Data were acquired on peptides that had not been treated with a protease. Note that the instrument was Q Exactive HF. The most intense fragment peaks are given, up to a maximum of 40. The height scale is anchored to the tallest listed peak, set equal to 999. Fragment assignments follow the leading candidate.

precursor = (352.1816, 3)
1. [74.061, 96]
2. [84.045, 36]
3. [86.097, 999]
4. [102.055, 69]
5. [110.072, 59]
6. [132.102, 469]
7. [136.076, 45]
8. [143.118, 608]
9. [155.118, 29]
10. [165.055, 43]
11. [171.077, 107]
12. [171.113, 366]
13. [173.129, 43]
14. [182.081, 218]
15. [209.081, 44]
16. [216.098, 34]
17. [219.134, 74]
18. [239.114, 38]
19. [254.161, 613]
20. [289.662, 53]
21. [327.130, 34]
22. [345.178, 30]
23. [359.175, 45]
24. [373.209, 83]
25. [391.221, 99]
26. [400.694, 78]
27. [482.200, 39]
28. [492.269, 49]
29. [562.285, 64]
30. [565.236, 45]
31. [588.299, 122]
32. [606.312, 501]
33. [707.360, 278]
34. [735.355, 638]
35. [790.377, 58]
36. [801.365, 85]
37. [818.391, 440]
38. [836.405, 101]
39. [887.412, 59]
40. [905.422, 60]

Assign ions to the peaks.
imm(T) at 74.061 | imm(E-18) at 84.045 | imm(L/I) at 86.097 | imm(E) at 102.055 | imm(H) at 110.072 | y1 at 132.102 | int(TN) at 216.098 | y2 at 219.134 | int(HT) at 239.114 | b2 at 254.161 | b6-18^2+ at 359.175 | b3-18 at 373.209 | b3 at 391.221 | int(HTNE) at 482.200 | b4 at 492.269 | b5-18 at 588.299 | b5 at 606.312 | a6 at 707.360 | b6 at 735.355 | b7-18 at 818.391 | b7 at 836.405 | b8-18 at 905.422

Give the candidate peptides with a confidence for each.
RPHTNETSL, firm

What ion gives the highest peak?
The identity of the m/z 86.097 peak is imm(L/I): the immonium ion of leucine or isoleucine.